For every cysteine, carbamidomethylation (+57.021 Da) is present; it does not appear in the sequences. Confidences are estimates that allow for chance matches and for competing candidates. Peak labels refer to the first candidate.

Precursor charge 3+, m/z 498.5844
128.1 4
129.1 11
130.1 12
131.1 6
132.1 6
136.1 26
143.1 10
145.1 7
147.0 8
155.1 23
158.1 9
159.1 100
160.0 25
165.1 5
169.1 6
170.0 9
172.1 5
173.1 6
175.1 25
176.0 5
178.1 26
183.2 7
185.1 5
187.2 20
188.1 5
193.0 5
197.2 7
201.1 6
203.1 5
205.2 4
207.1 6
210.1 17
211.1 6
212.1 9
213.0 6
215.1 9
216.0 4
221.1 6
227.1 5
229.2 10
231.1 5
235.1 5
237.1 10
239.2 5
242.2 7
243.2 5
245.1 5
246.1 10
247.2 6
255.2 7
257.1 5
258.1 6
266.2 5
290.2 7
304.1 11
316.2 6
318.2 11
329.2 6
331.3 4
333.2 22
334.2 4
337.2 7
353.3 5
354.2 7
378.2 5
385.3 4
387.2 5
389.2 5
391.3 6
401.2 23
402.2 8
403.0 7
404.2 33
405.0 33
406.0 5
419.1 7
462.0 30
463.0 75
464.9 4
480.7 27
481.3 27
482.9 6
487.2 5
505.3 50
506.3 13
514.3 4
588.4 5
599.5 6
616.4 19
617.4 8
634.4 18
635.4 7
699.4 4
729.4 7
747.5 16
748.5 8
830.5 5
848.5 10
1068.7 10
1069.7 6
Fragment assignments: 175.1 [y1 +R], 246.1 [y2 +A], 333.2 [y3 +S], 404.2 [y4 +A], 505.3 [y5 +T], 634.4 [y6 +E], 848.5 [y8 +TL], 1068.7 [y10 +GY], 143.1 [b2 +AA], 329.2 [b3 +W], 158.1 [y1-NH3], 229.2 [y2-NH3], 316.2 [y3-NH3], 387.2 [y4-NH3], 747.5 [y7 or b7], 136.1 [immonium Y], 159.1 [immonium W], 635.4 [y6 13C], 1069.7 [y10 13C]
Candidates:
#1 AAWPGYTLETASAR | confident, 99%
Molecular formula: C67H100N18O21
Explained intensity: 33%
Cleavages seen: 10 of 13
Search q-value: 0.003
Stretches of unproven order: G5-Y6, T7-L8

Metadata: Proteins were subjected to digestion with trypsin. Peptides were fragmented with HCD. Fragment m/z values are accurate only to about 0.5.